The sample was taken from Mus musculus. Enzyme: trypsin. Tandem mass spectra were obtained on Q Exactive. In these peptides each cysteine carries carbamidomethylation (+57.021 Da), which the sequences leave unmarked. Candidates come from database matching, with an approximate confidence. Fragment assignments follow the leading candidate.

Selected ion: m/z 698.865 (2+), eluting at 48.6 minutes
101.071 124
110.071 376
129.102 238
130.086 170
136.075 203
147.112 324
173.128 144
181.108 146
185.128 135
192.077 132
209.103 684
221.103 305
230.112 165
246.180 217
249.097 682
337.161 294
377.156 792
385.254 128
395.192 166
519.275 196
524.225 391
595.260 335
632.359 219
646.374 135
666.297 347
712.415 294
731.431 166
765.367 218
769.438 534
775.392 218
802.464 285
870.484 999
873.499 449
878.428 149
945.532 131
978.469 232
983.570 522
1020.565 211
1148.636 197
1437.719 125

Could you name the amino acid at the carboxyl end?
The residue is lysine (K).

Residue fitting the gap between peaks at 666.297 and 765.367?
A residue mass of 99.068, that of valine (V), matches the observed gap of 99.070.

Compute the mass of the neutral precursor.
Take the m/z, subtract 1.00728, multiply what remains by 2, and you get 1395.715 Da.

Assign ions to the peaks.
- y1 +K, 147.112
- y2 +V, 246.180
- y5 +ASD, 519.275
- y6 +L, 632.359
- y7 +V, 731.431
- y8 +A, 802.464
- y9 +A, 873.499
- y10 +F, 1020.565
- y11 +Q, 1148.636
- b2 +[Gln->pyro-Glu]-QH, 249.097
- b3 +Q, 377.156
- b4 +F, 524.225
- b5 +A, 595.260
- b6 +A, 666.297
- b7 +V, 765.367
- y1-H2O, 129.102
- y1-NH3, 130.086
- a2, 221.103
- Imm-Q, 101.071
- Imm-H, 110.071

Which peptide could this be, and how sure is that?
[Gln->pyro-Glu]-QHQFAAVLASDVK (confident, 99%)
Apparently also in the isolation window: LATQLTGPVMPIR, 2+, precursor 698.90. Ions: b2 185.128, y3 385.254, y6 712.415, y7 769.438, y8 870.484, y9 983.570